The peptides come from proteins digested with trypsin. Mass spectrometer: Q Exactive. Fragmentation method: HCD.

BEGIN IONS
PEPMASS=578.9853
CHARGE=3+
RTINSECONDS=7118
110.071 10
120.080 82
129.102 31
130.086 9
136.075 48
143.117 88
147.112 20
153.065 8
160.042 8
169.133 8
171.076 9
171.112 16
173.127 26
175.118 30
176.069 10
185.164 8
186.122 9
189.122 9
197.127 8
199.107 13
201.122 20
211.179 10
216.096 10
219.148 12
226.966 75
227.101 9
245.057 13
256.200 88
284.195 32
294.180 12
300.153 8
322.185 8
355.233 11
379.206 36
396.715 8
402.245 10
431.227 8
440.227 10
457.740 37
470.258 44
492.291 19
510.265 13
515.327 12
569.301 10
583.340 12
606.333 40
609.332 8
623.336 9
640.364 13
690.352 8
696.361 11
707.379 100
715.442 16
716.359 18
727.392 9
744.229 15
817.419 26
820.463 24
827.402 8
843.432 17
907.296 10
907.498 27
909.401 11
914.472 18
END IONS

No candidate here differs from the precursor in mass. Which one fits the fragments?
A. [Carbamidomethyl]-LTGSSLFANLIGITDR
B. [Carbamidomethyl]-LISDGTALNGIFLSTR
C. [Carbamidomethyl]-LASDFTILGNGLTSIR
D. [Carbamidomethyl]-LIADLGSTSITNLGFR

The answer is D.

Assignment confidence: 90%
Interpreted peaks:
imm F: 120.080
a1: 143.117
b1: 171.112
int. SI-CO: 173.127
y1: 175.118
int. SI: 201.122
int. TN: 216.096
a2: 256.200
b2: 284.195
int. IAD: 300.153
y2: 322.185
b3: 355.233
y3: 379.206
b4: 470.258
y4: 492.291
b5: 583.340
y5: 606.333
b6: 640.364
y6-NH3: 690.352
y6: 707.379
b7: 727.392
y7: 820.463
y8: 907.498